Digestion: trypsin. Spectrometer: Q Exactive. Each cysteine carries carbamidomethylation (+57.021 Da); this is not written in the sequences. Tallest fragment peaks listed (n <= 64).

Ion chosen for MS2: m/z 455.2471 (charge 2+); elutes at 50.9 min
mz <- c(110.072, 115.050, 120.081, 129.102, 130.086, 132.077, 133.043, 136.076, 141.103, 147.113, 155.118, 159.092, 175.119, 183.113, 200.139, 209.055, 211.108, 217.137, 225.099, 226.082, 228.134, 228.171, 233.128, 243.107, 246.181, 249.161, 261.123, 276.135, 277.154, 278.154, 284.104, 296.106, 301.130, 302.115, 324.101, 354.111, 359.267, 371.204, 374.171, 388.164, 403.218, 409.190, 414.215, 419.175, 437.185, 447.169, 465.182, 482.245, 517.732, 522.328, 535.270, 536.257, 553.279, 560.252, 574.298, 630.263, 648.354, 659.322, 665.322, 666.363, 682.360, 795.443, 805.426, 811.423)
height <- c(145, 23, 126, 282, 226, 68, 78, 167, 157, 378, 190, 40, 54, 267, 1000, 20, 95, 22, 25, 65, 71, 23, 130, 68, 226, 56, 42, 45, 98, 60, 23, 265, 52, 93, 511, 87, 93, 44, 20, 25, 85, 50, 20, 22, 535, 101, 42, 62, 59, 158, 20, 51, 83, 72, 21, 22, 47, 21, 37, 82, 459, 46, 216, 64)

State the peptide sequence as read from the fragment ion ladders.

Precursor at m/z 455.2471 and 2+, hence neutral mass 908.480 Da.

Take water plus a proton (19.018) as the start and read the y series from the C-terminus:
y1 147.113: +128.095 = K
y2 246.181: +99.068 = V
y3 359.267: +113.086 = L/I
y4 522.328: +163.061 = Y
y5 682.360: +160.032 = C(+57.02)
y6 795.443: +113.083 = L/I
What is left from the last y ion to MH+: 114.04 = N

b series, read from the N-terminus, starting from a proton (1.007):
b2 228.134: +227.127 = a mass that would fit A + R, or L/I + N, or Q + V
b3 388.164: +160.030 = C(+57.02)

The peptide NICYLVK is the match, with a theoretical mass of 908.479 Da. The steps do not tell L from I, so the letters chosen there are not shown by the ladders.

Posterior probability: 0.99
Peaks accounted for: [(147.113, "y1"), (246.181, "y2"), (359.267, "y3"), (522.328, "y4"), (682.360, "y5"), (795.443, "y6"), (228.134, "b2"), (388.164, "b3"), (129.102, "y1-H2O"), (130.086, "y1-NH3"), (228.171, "y2-H2O"), (211.108, "b2-NH3"), (200.139, "a2"), (437.185, "internal-ICY"), (536.257, "internal-CYLV"), (133.043, "immonium C(cam)"), (136.076, "immonium Y")]